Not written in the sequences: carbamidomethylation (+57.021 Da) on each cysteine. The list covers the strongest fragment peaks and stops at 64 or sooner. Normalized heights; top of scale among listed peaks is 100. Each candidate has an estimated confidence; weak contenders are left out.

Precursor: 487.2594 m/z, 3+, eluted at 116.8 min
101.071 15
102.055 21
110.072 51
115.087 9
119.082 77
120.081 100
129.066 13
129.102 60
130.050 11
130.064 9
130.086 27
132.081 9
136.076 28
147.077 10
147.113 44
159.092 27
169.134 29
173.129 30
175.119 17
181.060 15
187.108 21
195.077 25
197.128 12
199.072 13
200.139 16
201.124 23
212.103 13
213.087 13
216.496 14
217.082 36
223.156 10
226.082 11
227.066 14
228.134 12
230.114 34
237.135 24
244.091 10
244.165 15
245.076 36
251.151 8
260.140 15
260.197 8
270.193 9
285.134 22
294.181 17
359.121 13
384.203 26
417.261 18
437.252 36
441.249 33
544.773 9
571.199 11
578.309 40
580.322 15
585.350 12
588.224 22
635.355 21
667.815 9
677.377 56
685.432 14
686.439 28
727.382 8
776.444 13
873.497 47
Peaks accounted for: imm. Q at 101.07, a1 at 102.06, y1-18 at 129.10, y1-17 at 130.09, y1 at 147.11, b2-18 at 199.07, b2 at 217.08, y2 at 260.20, b5-18^2 at 285.13, y7^2 at 437.25, y7 at 873.50
Proposed sequence: ESNQKLQ[Deamidated]EEIIK
Certainty: outside chance
Alternative assignments: ESN[Deamidated]QKLQEEIIK (outside chance)
Observed mass: 1458.756 Da

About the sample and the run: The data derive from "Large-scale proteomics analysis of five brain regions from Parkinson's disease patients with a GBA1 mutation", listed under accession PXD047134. The material is from Homo sapiens. Experimental condition: material: brain tissue; clinical group: idiopathic Parkinson's disease. The proteins had been digested by trypsin. Setup: Q Exactive HF, HCD.